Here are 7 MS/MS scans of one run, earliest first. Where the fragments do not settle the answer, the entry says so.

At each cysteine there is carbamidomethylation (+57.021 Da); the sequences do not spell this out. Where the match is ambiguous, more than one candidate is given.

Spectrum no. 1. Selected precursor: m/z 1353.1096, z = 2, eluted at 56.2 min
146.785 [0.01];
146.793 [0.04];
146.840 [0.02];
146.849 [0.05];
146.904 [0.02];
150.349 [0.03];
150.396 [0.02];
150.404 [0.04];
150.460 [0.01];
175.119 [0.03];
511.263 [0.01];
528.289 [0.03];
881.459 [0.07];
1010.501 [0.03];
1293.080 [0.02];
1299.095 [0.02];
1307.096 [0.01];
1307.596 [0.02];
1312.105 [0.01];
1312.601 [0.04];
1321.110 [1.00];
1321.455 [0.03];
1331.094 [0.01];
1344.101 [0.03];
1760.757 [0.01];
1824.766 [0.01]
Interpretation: GIFGM(ox)IYPGCPSTFEEPQQPQQR and a sodium ion in place of a proton (+21.982 Da), position not fixed by the fragments
How sure: 0.20
Alternatives: GIFGMIYP(ox)GCPSTFEEPQQPQQR, carrying a sodium ion in place of a proton (+21.982 Da) at an undetermined site - 0.15; none of these - 0.65
The fragments leave the site open.
Neutral mass: 2704.205 Da
What each peak is (best match): 175.119 is y1 | 528.289 is y4 | 881.459 is y7 | 1010.501 is y8 | 1824.766 is b16 | 511.263 is y4-NH3 | 1760.757 is b16-CH4SO | 1321.110 is precursor-CH4SO++ | 1344.101 is precursor-H2O++

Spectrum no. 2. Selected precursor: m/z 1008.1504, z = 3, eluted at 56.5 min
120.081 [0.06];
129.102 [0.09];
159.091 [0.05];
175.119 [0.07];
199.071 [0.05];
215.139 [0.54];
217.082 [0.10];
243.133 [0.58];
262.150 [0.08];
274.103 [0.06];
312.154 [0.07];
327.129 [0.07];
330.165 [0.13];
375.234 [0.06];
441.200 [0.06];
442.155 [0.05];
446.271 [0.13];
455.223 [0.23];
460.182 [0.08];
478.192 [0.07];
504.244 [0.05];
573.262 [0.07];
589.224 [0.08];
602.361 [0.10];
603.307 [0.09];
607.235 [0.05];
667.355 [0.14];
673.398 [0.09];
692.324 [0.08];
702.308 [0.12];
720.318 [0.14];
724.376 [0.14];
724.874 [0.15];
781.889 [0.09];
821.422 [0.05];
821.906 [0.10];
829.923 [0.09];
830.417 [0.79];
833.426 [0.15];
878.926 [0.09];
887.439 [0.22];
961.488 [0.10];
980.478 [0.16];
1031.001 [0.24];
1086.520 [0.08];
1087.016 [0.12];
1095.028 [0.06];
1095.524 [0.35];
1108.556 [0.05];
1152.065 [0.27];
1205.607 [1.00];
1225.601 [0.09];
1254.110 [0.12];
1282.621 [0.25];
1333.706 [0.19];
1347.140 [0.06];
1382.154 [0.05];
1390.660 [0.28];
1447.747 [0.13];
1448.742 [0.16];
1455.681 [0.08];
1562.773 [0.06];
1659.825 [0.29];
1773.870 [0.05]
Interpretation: IESEGGFIETWNPN(deam)NKPFQCAGVALSR
How sure: 0.90
Alternatives: IESEGGFIETWNPNN(deam)KPFQCAGVALSR - 0.10
The fragments leave the site open.
Neutral mass: 3021.429 Da
What each peak is (best match): 175.119 is y1 | 262.150 is y2 | 375.234 is y3 | 446.271 is y4 | 602.361 is y6 | 673.398 is y7 | 833.426 is y8 | 961.488 is y9 | 1108.556 is y10 | 1205.607 is y11 | 603.307 is y11++ | 1333.706 is y12 | 667.355 is y12++ | 1447.747 is y13 | 724.376 is y13++ | 1562.773 is y14 | 781.889 is y14++ | 1659.825 is y15 | 830.417 is y15++ | 1773.870 is y16 | 887.439 is y16++ | 980.478 is y17++ | 1031.001 is y18++ | 1152.065 is y20++ | 1225.601 is y21++ | 1254.110 is y22++ | 1282.621 is y23++ | 1347.140 is y24++ | 1390.660 is y25++ | 243.133 is b2 | 330.165 is b3 | 720.318 is b7 | 821.906 is y15-NH3++ | 878.926 is y16-NH3++ | 1382.154 is y25-NH3++ | 312.154 is b3-H2O | 441.200 is b4-H2O | 702.308 is b7-H2O | 215.139 is a2 | 692.324 is a7 | 199.071 is internal-ES-H2O | 217.082 is internal-ES | 274.103 is internal-SEG | 327.129 is internal-NPN(deam) | 455.223 is internal-PN(deam)NK | 120.081 is immonium F | 159.091 is immonium W | 724.874 is y13++ iso1 | 1448.742 is y13 iso1

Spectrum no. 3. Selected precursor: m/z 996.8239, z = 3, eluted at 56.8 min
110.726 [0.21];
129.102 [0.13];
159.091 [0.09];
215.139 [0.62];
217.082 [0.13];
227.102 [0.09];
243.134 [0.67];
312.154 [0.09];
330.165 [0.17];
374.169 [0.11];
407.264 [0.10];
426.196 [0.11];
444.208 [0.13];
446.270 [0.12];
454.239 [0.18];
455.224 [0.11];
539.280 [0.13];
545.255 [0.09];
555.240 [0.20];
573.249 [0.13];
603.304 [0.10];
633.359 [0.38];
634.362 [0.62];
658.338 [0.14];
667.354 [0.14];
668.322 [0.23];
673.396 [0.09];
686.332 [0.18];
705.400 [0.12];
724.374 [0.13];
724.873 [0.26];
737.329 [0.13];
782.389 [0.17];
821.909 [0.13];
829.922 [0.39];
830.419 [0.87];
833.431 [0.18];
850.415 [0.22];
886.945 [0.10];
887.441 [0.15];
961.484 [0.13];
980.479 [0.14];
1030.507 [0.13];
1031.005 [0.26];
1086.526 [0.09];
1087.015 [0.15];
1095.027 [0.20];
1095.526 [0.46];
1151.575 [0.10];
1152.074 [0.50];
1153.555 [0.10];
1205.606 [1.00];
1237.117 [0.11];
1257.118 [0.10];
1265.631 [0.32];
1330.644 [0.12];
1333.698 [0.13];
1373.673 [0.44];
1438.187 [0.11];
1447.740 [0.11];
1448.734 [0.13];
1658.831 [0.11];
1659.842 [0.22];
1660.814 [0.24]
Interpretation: IESEGGLIETWNPN(deam)NKPFQCAGVALSR
How sure: 0.40
Alternatives: IESEGGLIETWNPNN(deam)KPFQCAGVALSR - 0.40; IESEGGLIETWN(deam)PNNKPFQCAGVALSR - 0.15
The fragments leave the site open.
Neutral mass: 2987.450 Da
What each peak is (best match): 446.270 is y4 | 673.396 is y7 | 833.431 is y8 | 961.484 is y9 | 1205.606 is y11 | 603.304 is y11++ | 1333.698 is y12 | 667.354 is y12++ | 1447.740 is y13 | 724.374 is y13++ | 1659.842 is y15 | 830.419 is y15++ | 887.441 is y16++ | 980.479 is y17++ | 1031.005 is y18++ | 1095.526 is y19++ | 1152.074 is y20++ | 1237.117 is y22++ | 1265.631 is y23++ | 1373.673 is y25++ | 1438.187 is y26++ | 243.134 is b2 | 330.165 is b3 | 573.249 is b6 | 686.332 is b7 | 658.338 is y12-H2O++ | 821.909 is y15-NH3++ | 1086.526 is y19-H2O++ | 1087.015 is y19-NH3++ | 1257.118 is y23-NH3++ | 312.154 is b3-H2O | 555.240 is b6-H2O | 668.322 is b7-H2O | 215.139 is a2 | 545.255 is a6 | 217.082 is internal-ES | 455.224 is internal-PN(deam)NK | 159.091 is immonium W | 1448.734 is y13 iso1

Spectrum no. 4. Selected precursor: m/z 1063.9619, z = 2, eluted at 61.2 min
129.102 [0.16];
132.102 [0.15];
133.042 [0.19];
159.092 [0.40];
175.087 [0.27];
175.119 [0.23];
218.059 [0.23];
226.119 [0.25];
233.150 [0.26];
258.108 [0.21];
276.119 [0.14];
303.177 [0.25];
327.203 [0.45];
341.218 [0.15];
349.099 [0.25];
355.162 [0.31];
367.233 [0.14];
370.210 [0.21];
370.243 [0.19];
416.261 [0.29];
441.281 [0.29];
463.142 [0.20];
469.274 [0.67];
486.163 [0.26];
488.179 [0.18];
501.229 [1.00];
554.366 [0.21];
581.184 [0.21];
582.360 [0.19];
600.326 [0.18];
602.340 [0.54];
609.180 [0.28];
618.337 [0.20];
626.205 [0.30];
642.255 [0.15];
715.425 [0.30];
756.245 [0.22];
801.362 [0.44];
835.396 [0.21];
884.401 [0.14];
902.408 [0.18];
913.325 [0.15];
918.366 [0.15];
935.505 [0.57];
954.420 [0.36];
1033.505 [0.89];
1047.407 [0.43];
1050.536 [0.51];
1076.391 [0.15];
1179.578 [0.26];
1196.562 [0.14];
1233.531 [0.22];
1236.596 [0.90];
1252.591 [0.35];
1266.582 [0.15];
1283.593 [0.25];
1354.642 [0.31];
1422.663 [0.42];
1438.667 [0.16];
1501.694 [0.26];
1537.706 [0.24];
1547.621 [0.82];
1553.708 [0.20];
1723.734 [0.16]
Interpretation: NSW(ox)GEDWGEDGYIWIQR
How sure: 0.55
Alternatives: NSWGEDW(ox)GEDGYIWIQR - 0.15; none of these - 0.30
The fragments leave the site open.
Neutral mass: 2125.909 Da
What each peak is (best match): 175.119 is y1 | 303.177 is y2 | 416.261 is y3 | 602.340 is y4 | 715.425 is y5 | 935.505 is y7 | 1050.536 is y8 | 1179.578 is y9 | 1236.596 is y10 | 1537.706 is y12 | 1033.505 is y8-NH3 | 954.420 is y15-H2O++ | 488.179 is internal-GEDW | 159.092 is immonium W

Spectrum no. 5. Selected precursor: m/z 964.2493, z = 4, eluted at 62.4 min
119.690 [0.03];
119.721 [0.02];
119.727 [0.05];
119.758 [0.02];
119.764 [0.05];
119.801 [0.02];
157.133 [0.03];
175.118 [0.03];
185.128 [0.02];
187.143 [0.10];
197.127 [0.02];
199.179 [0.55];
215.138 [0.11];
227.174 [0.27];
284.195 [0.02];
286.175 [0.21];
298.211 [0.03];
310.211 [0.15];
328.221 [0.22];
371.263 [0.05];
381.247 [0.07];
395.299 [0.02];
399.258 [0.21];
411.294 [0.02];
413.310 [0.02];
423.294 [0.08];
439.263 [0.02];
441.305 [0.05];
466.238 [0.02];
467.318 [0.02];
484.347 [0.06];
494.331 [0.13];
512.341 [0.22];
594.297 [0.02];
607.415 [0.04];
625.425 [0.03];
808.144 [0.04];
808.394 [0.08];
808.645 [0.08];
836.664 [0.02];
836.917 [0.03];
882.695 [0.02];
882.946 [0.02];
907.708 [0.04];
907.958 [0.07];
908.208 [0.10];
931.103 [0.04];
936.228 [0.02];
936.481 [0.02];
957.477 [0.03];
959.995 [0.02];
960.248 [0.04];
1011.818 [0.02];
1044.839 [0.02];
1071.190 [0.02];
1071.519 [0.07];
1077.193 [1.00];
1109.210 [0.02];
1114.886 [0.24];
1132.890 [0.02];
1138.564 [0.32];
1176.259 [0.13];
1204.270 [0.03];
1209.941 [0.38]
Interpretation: LITLAIPVNKPGRFESFFLSSTEAQQSYLQGFSR and a sodium ion in place of a proton (+21.982 Da), position not fixed by the fragments
How sure: 0.40
Alternatives: none of these - 0.60
Neutral mass: 3852.968 Da
What each peak is: 175.118 is y1 | 466.238 is y4 | 594.297 is y5 | 957.477 is y8 | 931.103 is y24+++ | 1011.818 is y26+++ | 1044.839 is y27+++ | 1077.193 is y28+++ | 1114.886 is y29+++ | 1138.564 is y30+++ | 1176.259 is y31+++ | 1209.941 is y32+++ | 907.708 is y32++++ | 227.174 is b2 | 328.221 is b3 | 441.305 is b4 | 512.341 is b5 | 625.425 is b6 | 310.211 is b3-H2O | 423.294 is b4-H2O | 494.331 is b5-H2O | 607.415 is b6-H2O | 199.179 is a2 | 413.310 is a4 | 484.347 is a5 | 959.995 is precursor-NH3++++ | 157.133 is internal-LA-CO | 185.128 is internal-LA | 187.143 is internal-IT-CO | 197.127 is internal-PV | 215.138 is internal-IT | 286.175 is internal-TLA | 298.211 is internal-LAI | 381.247 is internal-AIPV | 399.258 is internal-ITLA | 439.263 is internal-PVNK | 907.958 is y32++++ iso1 | 908.208 is y32++++ iso2 | 960.248 is precursor-NH3++++ iso1

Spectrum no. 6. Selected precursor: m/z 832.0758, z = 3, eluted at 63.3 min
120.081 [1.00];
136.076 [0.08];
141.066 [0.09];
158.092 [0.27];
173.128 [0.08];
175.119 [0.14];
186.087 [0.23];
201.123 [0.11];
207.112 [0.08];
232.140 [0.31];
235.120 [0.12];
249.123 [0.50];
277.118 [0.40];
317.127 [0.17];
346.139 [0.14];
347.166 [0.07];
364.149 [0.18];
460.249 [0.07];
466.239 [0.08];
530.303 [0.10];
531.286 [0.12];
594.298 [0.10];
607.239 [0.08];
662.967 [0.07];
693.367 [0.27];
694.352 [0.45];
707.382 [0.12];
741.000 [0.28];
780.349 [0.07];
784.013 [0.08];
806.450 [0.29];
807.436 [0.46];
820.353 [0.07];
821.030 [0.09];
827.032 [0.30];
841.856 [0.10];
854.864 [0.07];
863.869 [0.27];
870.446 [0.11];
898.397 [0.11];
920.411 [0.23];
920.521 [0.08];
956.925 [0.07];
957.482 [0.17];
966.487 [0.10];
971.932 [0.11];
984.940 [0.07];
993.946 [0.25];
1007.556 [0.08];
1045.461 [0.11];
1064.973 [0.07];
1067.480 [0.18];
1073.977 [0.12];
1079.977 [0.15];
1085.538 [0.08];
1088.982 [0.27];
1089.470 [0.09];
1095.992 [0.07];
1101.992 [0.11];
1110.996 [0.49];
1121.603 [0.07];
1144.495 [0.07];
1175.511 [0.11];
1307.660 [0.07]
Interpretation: NAMFVPHYNLN(deam)ANSIIYALN(deam)GR
How sure: 0.85
Alternatives: NAMFVPHYN(deam)LNANSIIYALN(deam)GR - 0.10; NAMFVPHYNLNAN(deam)SIIYALN(deam)GR - 0.05
The fragments leave the site open.
Neutral mass: 2493.206 Da
What each peak is (best match): 175.119 is y1 | 232.140 is y2 | 347.166 is y3 | 460.249 is y4 | 531.286 is y5 | 694.352 is y6 | 807.436 is y7 | 920.521 is y8 | 1007.556 is y9 | 1121.603 is y10 | 1307.660 is y12 | 966.487 is y17++ | 186.087 is b2 | 317.127 is b3 | 594.298 is b10++ | 957.482 is y17-H2O++ | 780.349 is b7-NH3 | 158.092 is a2 | 120.081 is immonium F | 136.076 is immonium Y

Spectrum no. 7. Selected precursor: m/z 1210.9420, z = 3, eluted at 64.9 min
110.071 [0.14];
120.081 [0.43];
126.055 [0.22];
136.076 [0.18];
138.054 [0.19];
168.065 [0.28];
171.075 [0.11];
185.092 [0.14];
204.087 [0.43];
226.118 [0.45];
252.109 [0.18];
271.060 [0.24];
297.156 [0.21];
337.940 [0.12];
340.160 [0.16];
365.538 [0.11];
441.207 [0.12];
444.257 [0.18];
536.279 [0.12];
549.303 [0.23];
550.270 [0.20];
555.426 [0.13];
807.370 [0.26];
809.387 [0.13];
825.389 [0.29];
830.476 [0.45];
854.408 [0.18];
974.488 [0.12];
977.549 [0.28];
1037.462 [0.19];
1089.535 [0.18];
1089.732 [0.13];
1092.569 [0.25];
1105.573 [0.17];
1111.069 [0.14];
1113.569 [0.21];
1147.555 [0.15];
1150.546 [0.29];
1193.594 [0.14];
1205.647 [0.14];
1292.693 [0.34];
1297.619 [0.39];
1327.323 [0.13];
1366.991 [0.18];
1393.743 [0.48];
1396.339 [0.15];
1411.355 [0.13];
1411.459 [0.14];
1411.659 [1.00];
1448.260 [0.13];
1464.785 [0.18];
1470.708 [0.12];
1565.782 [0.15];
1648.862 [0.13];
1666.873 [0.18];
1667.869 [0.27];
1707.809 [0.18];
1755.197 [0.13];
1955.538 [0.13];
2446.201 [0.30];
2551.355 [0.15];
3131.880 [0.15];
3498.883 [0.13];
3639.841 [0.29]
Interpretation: HNIGQTSSPDIFNPQAGSITTATSLDFPALSW(ox)LK
How sure: 0.70
Alternatives: none of these - 0.30
Neutral mass: 3629.804 Da
What each peak is: 549.303 is y4 | 830.476 is y7 | 977.549 is y8 | 1092.569 is y9 | 1205.647 is y10 | 1292.693 is y11 | 1393.743 is y12 | 1464.785 is y13 | 1666.873 is y15 | 252.109 is b2 | 550.270 is b5 | 825.389 is b8 | 1037.462 is b10 | 1150.546 is b11 | 1297.619 is b12 | 1411.659 is b13 | 1707.809 is b16 | 854.408 is b16++ | 1648.862 is y15-H2O | 807.370 is b8-H2O | 185.092 is internal-SP | 226.118 is internal-PQ | 297.156 is internal-PQA | 340.160 is internal-NPQ | 441.207 is internal-PQAGS | 110.071 is immonium H | 120.081 is immonium F | 1667.869 is y15 iso1

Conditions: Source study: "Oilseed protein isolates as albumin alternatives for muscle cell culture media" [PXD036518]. Alkaline extraction (pH 12.5), acid precipitation (pH 4.5), resolubilization at pH 7.2, 3 kDa ultrafiltration; DTT/IAA, S-trap trypsin digestion; nanoLC C18 100-min gradient, Orbitrap Exploris 480 DDA. Conditions of this sample: organism: Glycine max; material: soybean protein isolate; extract: alkaline extraction, acid precipitation, soluble at pH 7.2, ultrafiltration 3 kDa. Digested with trypsin. Instrument and fragmentation method: Orbitrap Exploris 480, HCD.